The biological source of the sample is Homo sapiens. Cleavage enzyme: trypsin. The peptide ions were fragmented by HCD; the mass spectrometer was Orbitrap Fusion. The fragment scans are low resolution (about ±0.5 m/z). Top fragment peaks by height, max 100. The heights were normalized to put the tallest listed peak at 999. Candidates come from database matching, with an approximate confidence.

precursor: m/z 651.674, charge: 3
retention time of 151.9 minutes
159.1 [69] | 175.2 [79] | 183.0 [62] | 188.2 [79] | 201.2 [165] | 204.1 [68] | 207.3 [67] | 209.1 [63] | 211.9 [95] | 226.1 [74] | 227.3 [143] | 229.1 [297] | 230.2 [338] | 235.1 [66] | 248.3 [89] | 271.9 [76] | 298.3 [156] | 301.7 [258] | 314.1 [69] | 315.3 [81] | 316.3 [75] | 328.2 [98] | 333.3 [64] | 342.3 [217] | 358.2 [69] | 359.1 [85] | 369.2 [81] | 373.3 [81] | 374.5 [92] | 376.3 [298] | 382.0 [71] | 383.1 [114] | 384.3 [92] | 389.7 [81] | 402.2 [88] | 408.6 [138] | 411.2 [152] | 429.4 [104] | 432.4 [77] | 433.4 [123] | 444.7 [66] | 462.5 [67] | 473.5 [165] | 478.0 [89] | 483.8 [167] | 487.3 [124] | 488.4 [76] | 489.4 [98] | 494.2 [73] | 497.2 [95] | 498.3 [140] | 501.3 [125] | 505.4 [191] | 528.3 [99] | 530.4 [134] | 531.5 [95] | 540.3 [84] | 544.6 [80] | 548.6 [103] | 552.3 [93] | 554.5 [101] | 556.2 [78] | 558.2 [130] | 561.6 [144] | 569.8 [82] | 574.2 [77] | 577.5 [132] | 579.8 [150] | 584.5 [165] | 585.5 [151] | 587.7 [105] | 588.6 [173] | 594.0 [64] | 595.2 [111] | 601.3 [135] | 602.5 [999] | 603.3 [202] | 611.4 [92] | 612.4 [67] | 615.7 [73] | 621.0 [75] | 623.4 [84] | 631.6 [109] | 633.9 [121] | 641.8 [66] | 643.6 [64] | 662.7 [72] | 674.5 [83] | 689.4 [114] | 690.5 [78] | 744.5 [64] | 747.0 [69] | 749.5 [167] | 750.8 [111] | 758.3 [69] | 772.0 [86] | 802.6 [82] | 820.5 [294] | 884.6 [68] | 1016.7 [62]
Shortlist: {"(ac)-ADLSFIEDTVAFPEK(tmt)": "99%"}
Mods: acetylation on the N-terminus and a TMT 6/10/11-plex tag on K15 | Calculated monoisotopic mass: 1951.9982 Da | Explained intensity: 26% | Cleavages seen: 7 of 14 | Source protein: Carbonic anhydrase-related protein (CA8, P35219) | Protein positions: 2-16 | Observed mass: 1952.000 Da | Order not shown by the fragments: A1-D2, S4-V10
Marked peaks:
201.2: a2
229.1: b2
342.3: b3
376.3: y1
487.3: y2-H2O
505.4: y2
602.5: y3
603.3: y3 M+1
689.4: b6 or y10 2+
749.5: y4
820.5: y5